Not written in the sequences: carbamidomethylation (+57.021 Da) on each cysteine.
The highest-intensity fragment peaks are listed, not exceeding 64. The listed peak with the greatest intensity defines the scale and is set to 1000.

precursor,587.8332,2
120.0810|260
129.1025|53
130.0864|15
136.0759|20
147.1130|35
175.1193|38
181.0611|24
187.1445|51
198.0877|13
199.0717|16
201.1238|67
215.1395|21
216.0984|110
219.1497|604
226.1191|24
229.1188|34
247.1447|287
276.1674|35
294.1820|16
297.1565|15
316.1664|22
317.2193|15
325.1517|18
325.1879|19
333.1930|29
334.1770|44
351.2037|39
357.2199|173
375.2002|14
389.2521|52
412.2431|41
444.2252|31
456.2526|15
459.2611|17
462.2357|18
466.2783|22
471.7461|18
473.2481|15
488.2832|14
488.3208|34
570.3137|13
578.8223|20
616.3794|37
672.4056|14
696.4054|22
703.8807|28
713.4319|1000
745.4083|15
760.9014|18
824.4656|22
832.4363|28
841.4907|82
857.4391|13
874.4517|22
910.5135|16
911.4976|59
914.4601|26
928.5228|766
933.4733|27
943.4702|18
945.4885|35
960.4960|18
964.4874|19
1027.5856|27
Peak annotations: y(6) at 713.4319; y(8) at 928.5228; a(2) at 219.1497; b(2) at 247.1447; F immonium at 120.0810; y(6) 2+ at 357.2199; internal SQ at 216.0984; y(7) at 841.4907; y(8)-NH3 at 911.4976; y(3) at 389.2521; internal LT-CO at 187.1445; b(3) at 334.1770; y(7)-H2O 2+ at 412.2431; y(1) at 175.1193; y(5) at 616.3794; y(2) at 276.1674; y(4) at 488.3208; b(4)-H2O at 444.2252; y(9) at 1027.5856; internal QP at 226.1191; y(7)-NH3 at 824.4656; b(3)-H2O at 316.1664; y(6)-NH3 at 696.4054; internal LT at 215.1395; internal PQV at 325.1879; b(4) at 462.2357; y(8)-H2O at 910.5135; y(8)-NH3 2+ at 456.2526; internal SQ-H2O at 198.0877
Top hit: FVSQPQVLTR (0.99)
Elemental formula: C53H87N15O15
Theoretical neutral mass: 1173.6506 Da
Precursor error: +1.1 ppm
Bonds covered: 9 of 9
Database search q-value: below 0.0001
From protein: Synaptogyrin (Syngr2, A0A3L7H9W6)
Position in protein: 20-29
Measured neutral mass: 1173.652 Da
Order taken from the database: none

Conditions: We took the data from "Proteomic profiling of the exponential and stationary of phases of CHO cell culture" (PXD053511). The sample is from Cricetulus griseus. Sample details: strain: CHO-K1GS (non-antibody producing); material: cell pellet; medium: CD FortiCHO with 4 mM L-glutamine; treatment: cycloheximide before harvest; dose: 100 µg/ml for 5 min; time: 96 h (exponential phase). Digestion: trypsin. Note that the data were acquired on Orbitrap Eclipse with HCD fragmentation.